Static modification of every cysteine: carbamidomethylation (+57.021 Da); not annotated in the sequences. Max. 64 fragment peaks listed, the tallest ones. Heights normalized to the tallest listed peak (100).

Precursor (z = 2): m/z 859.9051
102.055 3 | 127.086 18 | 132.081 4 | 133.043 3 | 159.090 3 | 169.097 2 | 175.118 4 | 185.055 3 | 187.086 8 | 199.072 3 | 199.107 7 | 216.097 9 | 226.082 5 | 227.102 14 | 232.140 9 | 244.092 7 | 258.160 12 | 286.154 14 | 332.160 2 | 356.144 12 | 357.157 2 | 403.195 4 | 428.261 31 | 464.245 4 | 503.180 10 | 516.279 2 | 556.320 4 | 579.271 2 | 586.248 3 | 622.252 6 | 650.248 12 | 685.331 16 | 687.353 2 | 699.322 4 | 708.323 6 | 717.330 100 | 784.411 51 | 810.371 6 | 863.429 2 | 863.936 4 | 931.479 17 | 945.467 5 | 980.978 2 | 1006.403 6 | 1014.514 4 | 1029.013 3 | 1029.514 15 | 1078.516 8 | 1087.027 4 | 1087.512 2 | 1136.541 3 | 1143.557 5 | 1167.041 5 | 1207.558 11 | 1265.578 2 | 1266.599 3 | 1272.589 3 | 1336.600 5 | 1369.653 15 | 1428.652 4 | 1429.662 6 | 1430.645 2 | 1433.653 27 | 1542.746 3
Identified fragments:
E immonium	102.055
W immonium	159.090
y1	175.118
int. PE-CO	199.107
int. PE	227.102
y2	232.140
a2	258.160
b2	286.154
int. PEE	356.144
int. PMQ	357.157
y4	428.261
int. PEEM[Oxidation]	503.180
y5	556.320
int. PEEM[Oxidation]F	650.248
y12-CH4SO(2+)	685.331
y6	687.353
y12-H2O(2+)	708.323
y12(2+)	717.330
y7	784.411
y13(2+)	810.371
y8	931.479
y9-CH4SO	1014.514
y9	1078.516
y10-CH4SO	1143.557
y10	1207.558
y11	1336.600
y12-CH4SO	1369.653
y12	1433.653
Shortlist: {"VWPEEM[Oxidation]FPMQPVGR": "99%"}
Modified residues: oxidation on M6 | Precursor mass error: +0.0 ppm | Matched intensity: 72% | Precursor neutral mass: 1717.796 Da

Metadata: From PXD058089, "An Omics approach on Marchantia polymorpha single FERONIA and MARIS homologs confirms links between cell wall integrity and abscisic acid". Organism of origin: Marchantia polymorpha. Recorded for this sample: run type: fraction series; material: thallus with rhizoids; pooled conditions: Tak-1, Tak-2, Mpfer-1, Mpmri-1; extract: strong cation exchange fractionation; fraction: SCX fraction 7. Proteins were proteolysed with trypsin. Instrument: Q Exactive Plus, HCD.